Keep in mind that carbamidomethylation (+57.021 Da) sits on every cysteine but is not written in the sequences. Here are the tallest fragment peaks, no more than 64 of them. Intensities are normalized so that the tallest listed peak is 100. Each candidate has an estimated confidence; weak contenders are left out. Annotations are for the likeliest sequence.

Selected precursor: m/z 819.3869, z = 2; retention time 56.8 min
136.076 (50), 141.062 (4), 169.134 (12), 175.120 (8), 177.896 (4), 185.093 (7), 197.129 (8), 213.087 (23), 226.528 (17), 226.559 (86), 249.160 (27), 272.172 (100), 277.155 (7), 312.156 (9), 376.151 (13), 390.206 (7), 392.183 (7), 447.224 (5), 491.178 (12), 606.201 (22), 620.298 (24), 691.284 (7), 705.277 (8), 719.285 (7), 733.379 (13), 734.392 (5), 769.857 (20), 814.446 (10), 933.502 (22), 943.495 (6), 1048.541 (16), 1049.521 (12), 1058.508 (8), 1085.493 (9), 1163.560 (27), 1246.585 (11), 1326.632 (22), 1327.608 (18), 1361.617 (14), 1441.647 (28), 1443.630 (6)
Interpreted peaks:
136.076  imm(Y)
169.134  a2
175.120  y1
197.129  b2
312.156  b3
376.151  internal PDY
390.206  y3
491.178  internal PDYD
620.298  y5
705.277  b6
733.379  y6
769.857  y13^2+
933.502  y8
1048.541  y9
1163.560  y10
1326.632  y11
1441.647  y12
Ranked matches:
1) VPDYDDISITENTR | 0.99
Calculated monoisotopic mass: 1636.7580 Da
Precursor error: +0.7 ppm
Cleavages seen: 10 of 13
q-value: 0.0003
Neutral mass: 1636.759 Da
Residues whose order the peaks leave open: I7-S8, T10-E11, N12-T13

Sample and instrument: The sample was prepared from Fomitopsis pinicola. Protease used: trypsin. Which instrument? Orbitrap Exploris 480.